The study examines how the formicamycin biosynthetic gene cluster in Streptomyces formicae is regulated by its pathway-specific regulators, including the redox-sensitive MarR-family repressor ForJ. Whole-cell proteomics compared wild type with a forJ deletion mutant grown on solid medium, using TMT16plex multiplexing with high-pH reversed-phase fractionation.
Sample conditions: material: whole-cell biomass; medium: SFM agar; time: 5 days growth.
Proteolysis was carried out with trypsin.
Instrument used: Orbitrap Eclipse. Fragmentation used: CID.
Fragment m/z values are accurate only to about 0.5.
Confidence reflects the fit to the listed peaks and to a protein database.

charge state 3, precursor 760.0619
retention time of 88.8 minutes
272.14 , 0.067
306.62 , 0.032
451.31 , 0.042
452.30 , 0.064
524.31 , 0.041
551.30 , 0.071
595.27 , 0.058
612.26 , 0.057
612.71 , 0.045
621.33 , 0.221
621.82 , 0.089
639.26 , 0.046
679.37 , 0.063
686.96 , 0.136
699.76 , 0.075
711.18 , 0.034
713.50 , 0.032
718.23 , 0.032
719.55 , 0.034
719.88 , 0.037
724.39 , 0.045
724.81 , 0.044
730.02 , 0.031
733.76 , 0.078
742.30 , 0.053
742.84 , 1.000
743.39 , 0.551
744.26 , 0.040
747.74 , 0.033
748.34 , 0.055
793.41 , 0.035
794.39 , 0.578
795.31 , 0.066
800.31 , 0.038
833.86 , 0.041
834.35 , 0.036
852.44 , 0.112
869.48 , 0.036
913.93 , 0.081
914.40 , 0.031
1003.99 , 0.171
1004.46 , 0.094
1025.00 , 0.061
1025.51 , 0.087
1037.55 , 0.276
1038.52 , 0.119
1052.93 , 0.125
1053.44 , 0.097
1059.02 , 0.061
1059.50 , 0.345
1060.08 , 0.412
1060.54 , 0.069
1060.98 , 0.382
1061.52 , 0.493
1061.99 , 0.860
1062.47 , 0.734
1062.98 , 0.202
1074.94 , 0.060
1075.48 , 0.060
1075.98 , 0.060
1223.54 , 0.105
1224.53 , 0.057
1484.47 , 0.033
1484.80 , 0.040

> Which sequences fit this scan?
* (tmtpro)-FVQDGGEWWQEALRPR | 0.99

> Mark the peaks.
272.14 (y2); 306.62 (y5^2+); 621.33 (y9^2+); 1484.80 (y12); 742.84 (y12^2+); 800.31 (y13^2+); 913.93 (y15^2+); 452.30 (b1); 551.30 (b2); 679.37 (b3); 794.39 (b4); 1037.55 (b7); 1223.54 (b8); 833.86 (b11^2+); 1003.99 (b14^2+); 1052.93 (b15^2+); 524.31 (y4-NH3); 595.27 (y5-NH3); 724.39 (y6-NH3); 852.44 (y7-NH3); 795.31 (b4 iso1); 1038.52 (b7 iso1); 1224.53 (b8 iso1)

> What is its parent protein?
Carrier domain-containing protein (KY5_2298c, A0A291Q723), residues 2272 to 2287.

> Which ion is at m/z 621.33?
m/z 621.33: y9^2+, the last 9 residues (WWQEALRPR), charge 2+.

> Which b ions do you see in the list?
b1, b2, b3, b4, b7, b8, b11, b14 and b15.